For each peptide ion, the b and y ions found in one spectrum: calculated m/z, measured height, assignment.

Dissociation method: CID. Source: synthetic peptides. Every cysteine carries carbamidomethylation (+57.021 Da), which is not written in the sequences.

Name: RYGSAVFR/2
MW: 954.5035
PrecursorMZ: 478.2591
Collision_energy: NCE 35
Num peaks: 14
175.119 44 y1
318.677 2 y6++
320.172 2 b2
322.187 5 y2
377.193 2 b3
421.256 4 y3
464.225 4 b4
492.293 4 y4
535.262 21 b5
579.325 6 y5
634.331 100 b6
636.346 48 y6
781.399 70 b7
799.410 79 y7

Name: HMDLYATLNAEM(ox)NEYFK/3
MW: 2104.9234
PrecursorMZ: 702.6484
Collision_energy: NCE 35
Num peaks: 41
229.126 2 y3++
249.112 2 b4++
269.107 3 b2
294.181 25 y2
330.644 6 b5++
350.669 2 y5++
366.163 2 b6++
384.134 2 b3
416.687 15 b7++
457.245 47 y3
473.229 17 b8++
488.708 15 y7++
497.218 12 b4
524.226 23 y8++
530.250 25 b9++
565.769 100 b10++
581.248 57 y9++
586.287 14 y4
630.290 20 b11++
637.790 24 y10++
660.281 23 b5
688.314 19 y11++
723.832 2 y12++
731.318 22 b6
760.829 4 b13++
805.364 4 y13++
825.350 47 b14++
832.366 37 b7
847.365 39 y6
861.906 3 y14++
906.882 48 b15++
919.419 5 y15++
945.450 39 b8
976.408 51 y7
980.416 67 b16++
1047.445 27 y8
1059.493 16 b9
1130.530 12 b10
1161.488 44 y9
1259.573 7 b11
1406.608 1 b12

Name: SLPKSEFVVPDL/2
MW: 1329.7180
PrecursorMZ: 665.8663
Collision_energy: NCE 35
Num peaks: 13
247.129 1 y2
344.182 63 y3
443.250 14 y4
542.318 2 y5
565.808 34 y10++
600.319 3 b11++
622.350 1 y11++
642.346 3 b6
689.387 2 y6
789.414 2 b7
888.483 15 b8
987.551 100 b9
1130.609 4 y10

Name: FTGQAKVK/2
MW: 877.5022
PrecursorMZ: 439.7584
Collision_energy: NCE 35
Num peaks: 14
147.113 4 y1
246.181 2 y2
249.123 11 b2
315.700 5 y6++
366.706 12 b7++
374.276 2 y3
434.203 100 b4
445.313 3 y4
505.241 1 b5
573.372 12 y5
630.393 39 y6
633.336 1 b6
731.441 5 y7
732.404 8 b7

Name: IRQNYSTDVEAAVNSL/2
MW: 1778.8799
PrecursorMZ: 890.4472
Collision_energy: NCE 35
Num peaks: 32
270.192 4 b2
333.177 14 y3
398.251 2 b3
432.245 10 y4
503.282 11 y5
512.294 5 b4
539.270 2 b9++
574.320 15 y6
603.791 3 b10++
639.310 16 b11++
675.357 77 b5
703.362 20 y7
724.362 44 b13++
762.389 14 b6
781.384 41 b14++
802.430 13 y8
824.900 100 b15++
833.905 4 y15++
863.437 22 b7
917.457 2 y9
978.464 25 b8
1018.505 4 y10
1077.532 70 b9
1105.537 10 y11
1206.575 61 b10
1268.600 3 y12
1277.612 59 b11
1348.649 75 b12
1382.643 1 y13
1447.718 95 b13
1510.702 3 y14
1561.760 1 b14

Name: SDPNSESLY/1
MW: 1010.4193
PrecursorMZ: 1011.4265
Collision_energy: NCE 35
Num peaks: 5
501.194 2 b5
630.237 13 b6
717.269 12 b7
809.368 31 y7
830.353 100 b8

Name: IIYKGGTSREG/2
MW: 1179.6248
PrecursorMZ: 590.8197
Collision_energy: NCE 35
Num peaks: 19
227.175 10 b2
275.135 2 y5++
361.183 1 y3
390.239 6 b3
396.204 10 y8++
448.215 4 y4
477.736 57 y9++
488.782 7 b9++
518.334 6 b4
534.278 19 y10++
549.263 4 y5
553.304 11 b10++
575.355 6 b5
606.284 13 y6
632.377 1 b6
663.306 100 y7
733.424 2 b7
791.401 20 y8
954.464 28 y9